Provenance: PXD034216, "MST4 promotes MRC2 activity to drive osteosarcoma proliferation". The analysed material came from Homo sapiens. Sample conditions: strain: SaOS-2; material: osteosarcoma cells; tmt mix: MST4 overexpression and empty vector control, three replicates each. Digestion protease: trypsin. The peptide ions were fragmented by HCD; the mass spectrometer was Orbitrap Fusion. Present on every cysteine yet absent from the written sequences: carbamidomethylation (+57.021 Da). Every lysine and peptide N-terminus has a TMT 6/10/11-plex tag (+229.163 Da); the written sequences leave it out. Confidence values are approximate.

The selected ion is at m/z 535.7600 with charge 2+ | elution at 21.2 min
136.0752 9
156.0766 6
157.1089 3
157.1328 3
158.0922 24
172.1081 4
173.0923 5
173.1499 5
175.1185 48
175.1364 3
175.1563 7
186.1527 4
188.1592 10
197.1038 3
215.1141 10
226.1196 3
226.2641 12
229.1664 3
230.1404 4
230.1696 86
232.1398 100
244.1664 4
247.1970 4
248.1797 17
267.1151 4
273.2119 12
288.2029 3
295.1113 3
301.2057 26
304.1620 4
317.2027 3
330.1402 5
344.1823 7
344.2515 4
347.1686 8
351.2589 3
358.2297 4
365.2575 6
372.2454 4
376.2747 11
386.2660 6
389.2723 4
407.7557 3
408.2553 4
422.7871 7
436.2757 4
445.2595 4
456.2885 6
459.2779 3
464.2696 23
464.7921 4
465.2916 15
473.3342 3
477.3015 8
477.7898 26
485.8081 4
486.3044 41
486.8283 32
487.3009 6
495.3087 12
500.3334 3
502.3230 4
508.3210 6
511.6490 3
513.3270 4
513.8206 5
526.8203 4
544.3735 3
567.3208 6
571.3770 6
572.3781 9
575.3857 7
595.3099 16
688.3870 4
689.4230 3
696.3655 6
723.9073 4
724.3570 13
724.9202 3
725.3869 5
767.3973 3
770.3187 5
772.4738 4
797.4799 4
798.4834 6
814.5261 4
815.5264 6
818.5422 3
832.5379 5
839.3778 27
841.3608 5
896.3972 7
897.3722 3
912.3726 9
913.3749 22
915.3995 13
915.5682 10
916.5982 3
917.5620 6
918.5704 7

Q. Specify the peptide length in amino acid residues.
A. Peptide length = 7 residues.

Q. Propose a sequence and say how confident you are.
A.
1. AYMEN(+0.98)GR (99%)

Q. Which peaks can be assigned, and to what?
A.
* 136.08 = imm Y
* 157.11 = y1-H2O
* 158.09 = y1-NH3
* 175.12 = y1
* 215.11 = y2-NH3
* 230.17 = cleaved tag
* 232.14 = y2
* 273.21 = a1
* 301.21 = b1
* 330.14 = y3-NH3
* 347.17 = y3
* 436.28 = a2
* 464.27 = b2
* 567.32 = a3
* 595.31 = b3
* 724.36 = b4
* 770.32 = y6
* 839.38 = b5
* 896.40 = b6

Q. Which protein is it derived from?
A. Xaa-Arg dipeptidase (PM20D2, Q8IYS1), residues 326 to 332.

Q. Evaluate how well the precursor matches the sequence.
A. The calculated m/z is 535.7605, so the error is -1.0 ppm.

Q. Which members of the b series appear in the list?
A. b1, b2, b3, b4, b5 and b6.